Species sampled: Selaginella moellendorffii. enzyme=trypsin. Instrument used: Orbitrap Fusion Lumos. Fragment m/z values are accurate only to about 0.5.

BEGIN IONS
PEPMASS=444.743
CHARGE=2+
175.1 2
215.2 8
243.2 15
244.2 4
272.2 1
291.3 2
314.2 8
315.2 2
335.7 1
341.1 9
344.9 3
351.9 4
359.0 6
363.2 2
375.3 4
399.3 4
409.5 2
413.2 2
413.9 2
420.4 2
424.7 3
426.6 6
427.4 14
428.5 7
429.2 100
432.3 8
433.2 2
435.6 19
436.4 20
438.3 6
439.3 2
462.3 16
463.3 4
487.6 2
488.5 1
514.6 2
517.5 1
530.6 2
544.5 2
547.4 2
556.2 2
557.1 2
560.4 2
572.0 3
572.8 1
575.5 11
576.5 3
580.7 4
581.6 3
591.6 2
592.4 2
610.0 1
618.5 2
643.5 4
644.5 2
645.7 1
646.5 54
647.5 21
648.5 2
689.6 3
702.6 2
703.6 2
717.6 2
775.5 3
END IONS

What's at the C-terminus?
The residue is arginine (R).

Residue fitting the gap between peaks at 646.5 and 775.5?
Gap 129.0: glutamate (E), residue mass 129.0.

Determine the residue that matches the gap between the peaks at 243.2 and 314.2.
gap=71.0; residue=alanine (A); residue mass=71.0

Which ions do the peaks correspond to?
- y1+, 175.1
- y3+, 375.3
- y4+, 462.3
- y5+, 575.5
- y6+, 646.5
- y7+, 775.5
- b2+, 243.2
- b3+, 314.2
- b4+, 427.4
- a2+, 215.2
- prec-H2O++, 435.6
- y4+ isotope, 463.3
- y5+ isotope, 576.5
- y6+ isotope, 647.5

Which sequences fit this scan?
LEALSAER
Assignment confidence: very strong, 99%
Lower-ranked matches: none close

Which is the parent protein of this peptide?
Tripeptidyl-peptidase 2 (SELMODRAFT_74857, D8QMQ5), residues 904 to 911; it is shared, with other genes numbering 1.